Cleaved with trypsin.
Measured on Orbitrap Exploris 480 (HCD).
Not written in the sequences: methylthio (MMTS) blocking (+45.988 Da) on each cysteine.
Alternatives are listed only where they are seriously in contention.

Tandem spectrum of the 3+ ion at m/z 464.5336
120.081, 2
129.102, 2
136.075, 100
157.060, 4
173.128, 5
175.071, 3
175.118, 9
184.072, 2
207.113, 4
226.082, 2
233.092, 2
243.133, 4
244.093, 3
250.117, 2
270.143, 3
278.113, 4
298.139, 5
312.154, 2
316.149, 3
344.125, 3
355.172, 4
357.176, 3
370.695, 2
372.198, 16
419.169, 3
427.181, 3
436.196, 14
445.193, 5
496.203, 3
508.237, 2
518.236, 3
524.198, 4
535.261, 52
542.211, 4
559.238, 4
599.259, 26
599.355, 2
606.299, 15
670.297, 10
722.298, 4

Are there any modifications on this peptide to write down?
Yes, report deamidation on N1 and oxidation on M10.

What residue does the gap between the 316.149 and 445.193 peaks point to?
Taking the difference yields 129.044, in agreement with glutamate (E), residue mass 129.043.

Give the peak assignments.
175.118: y1, 436.196: y3, 599.259: y4, 670.297: y5, 316.149: b3, 445.193: b4, 559.238: b5, 722.298: b6, 372.198: y3-CH4SO, 419.169: y3-NH3, 535.261: y4-CH4SO, 606.299: y5-CH4SO, 298.139: b3-H2O, 427.181: b4-H2O, 542.211: b5-NH3, 175.071: a2, 226.082: int(EN-H2O), 243.133: int(LE), 244.093: int(EN), 250.117: int(NY-CO), 278.113: int(NY), 357.176: int(LEN), 136.075: imm. Y

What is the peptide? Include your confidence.
N(deam)SLENYAYNM(ox)R
Assignment confidence: high, 90%
Also possible: nothing close

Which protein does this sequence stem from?
Uncharacterized protein (AXG93_3384s1240, A0A176WEL9), residues 618 to 628; the same sequence is also encoded elsewhere (other genes: 1).

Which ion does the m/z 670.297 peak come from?
It is y5 at m/z 670.297: the last 5 residues (AYNMR), charge 1+.

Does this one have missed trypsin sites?
Zero.